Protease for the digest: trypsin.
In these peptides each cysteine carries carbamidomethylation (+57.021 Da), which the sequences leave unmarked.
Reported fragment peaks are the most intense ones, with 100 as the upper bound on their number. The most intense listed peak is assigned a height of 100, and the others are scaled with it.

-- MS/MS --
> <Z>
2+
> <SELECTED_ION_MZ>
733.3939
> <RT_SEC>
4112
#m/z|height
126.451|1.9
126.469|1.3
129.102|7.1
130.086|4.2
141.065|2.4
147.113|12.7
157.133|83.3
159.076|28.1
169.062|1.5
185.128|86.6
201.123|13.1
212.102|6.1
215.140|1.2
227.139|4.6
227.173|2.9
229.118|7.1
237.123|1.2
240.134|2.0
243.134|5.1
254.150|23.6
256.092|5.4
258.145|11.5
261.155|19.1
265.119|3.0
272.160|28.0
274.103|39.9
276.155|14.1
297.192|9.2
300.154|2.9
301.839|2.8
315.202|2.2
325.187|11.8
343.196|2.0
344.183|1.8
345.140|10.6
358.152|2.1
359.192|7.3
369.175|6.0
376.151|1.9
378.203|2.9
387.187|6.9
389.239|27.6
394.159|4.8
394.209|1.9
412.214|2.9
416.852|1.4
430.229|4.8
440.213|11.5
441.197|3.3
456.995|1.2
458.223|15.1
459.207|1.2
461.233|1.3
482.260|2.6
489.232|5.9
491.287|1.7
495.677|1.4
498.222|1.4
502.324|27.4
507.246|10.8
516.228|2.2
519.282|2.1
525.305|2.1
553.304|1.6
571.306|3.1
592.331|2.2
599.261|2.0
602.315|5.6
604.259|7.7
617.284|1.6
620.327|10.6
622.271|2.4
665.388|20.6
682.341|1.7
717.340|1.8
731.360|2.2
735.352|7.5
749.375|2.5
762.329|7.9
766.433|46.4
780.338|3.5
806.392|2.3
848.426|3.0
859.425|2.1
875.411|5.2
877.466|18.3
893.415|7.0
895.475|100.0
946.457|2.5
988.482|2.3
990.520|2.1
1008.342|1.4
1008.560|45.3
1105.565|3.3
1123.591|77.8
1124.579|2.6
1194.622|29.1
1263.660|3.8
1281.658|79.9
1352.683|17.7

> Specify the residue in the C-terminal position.
Lysine, K.

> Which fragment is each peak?
ion	m/z
y1	147.113
y2	261.155
y10	1123.591
y11	1194.622
y12	1281.658
y13	1352.683
b2	185.128
b3	272.160
b4	343.196
b5	430.229
y1-H2O	129.102
y1-NH3	130.086
b3-H2O	254.150
b4-H2O	325.187
b5-H2O	412.214
a2	157.133
a4	315.202
internal-AS-H2O	141.065
internal-AS	159.076

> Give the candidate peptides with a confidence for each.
{"LASASKGWGLFSNK": "very strong, 99%"}

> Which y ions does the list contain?
y1, y2, y10, y11, y12 and y13.

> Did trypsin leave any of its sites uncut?
Count: 1. Location: after K6.